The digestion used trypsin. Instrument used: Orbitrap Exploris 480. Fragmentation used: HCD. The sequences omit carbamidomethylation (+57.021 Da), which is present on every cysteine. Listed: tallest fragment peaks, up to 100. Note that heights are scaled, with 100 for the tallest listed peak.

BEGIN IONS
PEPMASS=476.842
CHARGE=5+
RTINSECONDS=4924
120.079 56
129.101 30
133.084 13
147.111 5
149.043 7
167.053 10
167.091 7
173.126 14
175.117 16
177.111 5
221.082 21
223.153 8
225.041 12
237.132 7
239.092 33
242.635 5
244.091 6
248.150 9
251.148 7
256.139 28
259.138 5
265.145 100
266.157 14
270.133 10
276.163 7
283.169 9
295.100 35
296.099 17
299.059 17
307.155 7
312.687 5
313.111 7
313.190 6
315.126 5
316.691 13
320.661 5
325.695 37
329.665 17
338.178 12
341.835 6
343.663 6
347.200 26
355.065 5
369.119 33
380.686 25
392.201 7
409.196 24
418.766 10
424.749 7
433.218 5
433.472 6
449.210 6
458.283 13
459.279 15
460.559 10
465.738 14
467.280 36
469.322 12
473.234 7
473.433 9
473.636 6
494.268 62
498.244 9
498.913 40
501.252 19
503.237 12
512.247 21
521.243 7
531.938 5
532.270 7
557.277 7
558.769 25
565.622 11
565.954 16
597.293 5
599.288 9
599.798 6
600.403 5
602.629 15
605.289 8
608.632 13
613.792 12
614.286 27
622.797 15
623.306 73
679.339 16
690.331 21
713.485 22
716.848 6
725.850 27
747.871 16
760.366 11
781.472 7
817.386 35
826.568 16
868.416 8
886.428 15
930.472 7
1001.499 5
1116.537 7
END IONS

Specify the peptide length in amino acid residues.
Number of residues: 21.

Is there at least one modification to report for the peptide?
No modification to report.

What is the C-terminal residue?
Arginine, R.

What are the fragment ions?
175.117 y1; 276.163 y2; 347.200 y3; 494.268 y4; 623.306 y5; 760.366 y6; 380.686 y6^2; 817.386 y7; 409.196 y7^2; 930.472 y8; 465.738 y8^2; 1001.499 y9; 501.252 y9^2; 1116.537 y10; 558.769 y10^2; 622.797 y11^2; 679.339 y12^2; 747.871 y13^2; 498.913 y13^3; 531.938 y14^3; 565.622 y15^3; 608.632 y16^3; 266.157 b2; 557.277 b5; 343.663 b6^2; 886.428 b8; 512.247 b9^2; 341.835 b9^3; 690.331 b12^2; 460.559 b12^3; 725.850 b13^2; 259.138 y2-NH3; 613.792 y11-H2O^2; 614.286 y11-NH3^2; 248.150 b2-H2O; 392.201 b4-H2O; 270.133 b5-H2O^2; 868.416 b8-H2O; 503.237 b9-H2O^2; 716.848 b13-H2O^2; 473.234 prec-H2O^5; 473.433 prec-NH3^5; 223.153 int HI-CO; 237.132 int VH; 244.091 int QD; 251.148 int HI; 315.126 int QDA; 338.178 int TVH; 120.079 imm(F); 473.636 prec-NH3^5 13C; 532.270 y14^3 13C; 565.954 y15^3 13C

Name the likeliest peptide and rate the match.
HKGSFETVHIQDALGHEFATR
Confidence: confident, 99%
Next best: -

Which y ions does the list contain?
y1, y2, y3, y4, y5, y6, y7, y8, y9, y10, y11, y12, y13, y14, y15 and y16.

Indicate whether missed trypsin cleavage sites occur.
Count: 1. Location: after K2.

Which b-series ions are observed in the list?
b2, b5, b6, b8, b9, b12 and b13.